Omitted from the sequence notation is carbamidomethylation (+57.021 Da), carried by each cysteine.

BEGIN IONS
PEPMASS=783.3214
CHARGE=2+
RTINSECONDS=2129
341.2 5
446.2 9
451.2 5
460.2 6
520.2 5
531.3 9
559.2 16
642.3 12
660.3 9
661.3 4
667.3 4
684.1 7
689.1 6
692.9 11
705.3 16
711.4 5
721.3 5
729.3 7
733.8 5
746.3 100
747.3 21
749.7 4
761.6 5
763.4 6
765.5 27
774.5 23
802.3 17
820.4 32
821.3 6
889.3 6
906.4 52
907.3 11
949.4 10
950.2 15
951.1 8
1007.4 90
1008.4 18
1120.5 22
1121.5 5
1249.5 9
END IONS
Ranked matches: {"VGCEITCPENSHY": "99%"}
PTMs: only the fixed ones | Formula: C64H96N18O24S2 | Calculated mass: 1564.6286 Da | Precursor error: -0.2 ppm | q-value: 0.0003 | Source protein: IgGFc-binding protein (FCGBP, Q9Y6R7) | Observed mass: 1564.628 Da | Cleavage: one end was not made by the enzyme
Assignments: 446.2 -> b4+ | 520.2 -> y4+ | 531.3 -> a5+ | 559.2 -> b5+ | 642.3 -> b6-H2O+ | 660.3 -> b6+ | 661.3 -> b6+ isotope | 692.9 -> b12++ | 705.3 -> y11++ | 729.3 -> y6-NH3+ | 733.8 -> y12++ | 746.3 -> y6+ | 747.3 -> y6+ isotope | 774.5 -> precursor-H2O++ | 802.3 -> b7-H2O+ | 820.4 -> b7+ | 821.3 -> b7+ isotope | 906.4 -> y7+ | 907.3 -> y7+ isotope | 1007.4 -> y8+ | 1008.4 -> y8+ isotope | 1120.5 -> y9+ | 1121.5 -> y9+ isotope | 1249.5 -> y10+

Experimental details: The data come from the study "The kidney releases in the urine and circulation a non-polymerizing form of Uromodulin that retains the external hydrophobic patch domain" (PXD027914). The sample was obtained from Homo sapiens. The sample: method: Orbitrap Fusion Lumos, chymotrypsin digest, CID. Digestion protease: chymotrypsin. MS/MS fragmentation: CID. Fragment masses are of low resolution, good to about 0.5 m/z.